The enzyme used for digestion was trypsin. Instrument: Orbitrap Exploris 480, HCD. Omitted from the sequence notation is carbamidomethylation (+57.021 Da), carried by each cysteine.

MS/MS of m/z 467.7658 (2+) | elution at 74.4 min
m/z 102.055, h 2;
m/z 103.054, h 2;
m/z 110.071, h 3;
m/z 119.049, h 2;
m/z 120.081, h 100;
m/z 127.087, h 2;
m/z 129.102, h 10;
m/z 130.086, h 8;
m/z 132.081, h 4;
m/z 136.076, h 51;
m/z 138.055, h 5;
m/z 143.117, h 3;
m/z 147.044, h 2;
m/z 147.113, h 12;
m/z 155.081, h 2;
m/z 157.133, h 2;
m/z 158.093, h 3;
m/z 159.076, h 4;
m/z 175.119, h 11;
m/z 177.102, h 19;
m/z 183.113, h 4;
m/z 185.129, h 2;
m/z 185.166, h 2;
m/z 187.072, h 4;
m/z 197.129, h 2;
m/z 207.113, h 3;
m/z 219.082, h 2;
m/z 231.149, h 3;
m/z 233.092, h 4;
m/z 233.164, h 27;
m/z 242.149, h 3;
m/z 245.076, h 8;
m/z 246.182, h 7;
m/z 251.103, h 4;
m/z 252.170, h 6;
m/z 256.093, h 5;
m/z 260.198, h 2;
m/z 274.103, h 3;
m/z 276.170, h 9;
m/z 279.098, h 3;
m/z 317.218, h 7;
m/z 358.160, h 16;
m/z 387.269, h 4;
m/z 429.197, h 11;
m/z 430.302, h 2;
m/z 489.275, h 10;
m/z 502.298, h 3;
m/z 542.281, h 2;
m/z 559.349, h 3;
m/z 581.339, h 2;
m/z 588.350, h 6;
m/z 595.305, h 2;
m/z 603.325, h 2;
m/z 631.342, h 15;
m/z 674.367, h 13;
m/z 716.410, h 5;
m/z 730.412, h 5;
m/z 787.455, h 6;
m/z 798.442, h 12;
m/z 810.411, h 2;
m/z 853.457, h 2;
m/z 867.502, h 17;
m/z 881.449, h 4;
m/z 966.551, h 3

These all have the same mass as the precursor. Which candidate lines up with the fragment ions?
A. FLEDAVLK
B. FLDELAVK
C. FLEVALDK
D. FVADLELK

Result: B, FLDELAVK. In terms of matched b and y ions, the counts are 5 for A, 7 for B, 4 for C and 3 for D.

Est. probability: 99%
Labelled peaks:
mz,ion
147.113,y1
246.182,y2
317.218,y3
430.302,y4
559.349,y5
674.367,y6
787.455,y7
129.102,y1-H2O
130.086,y1-NH3
233.164,a2
358.160,internal LDE
429.197,internal DELA
102.055,immonium E
120.081,immonium F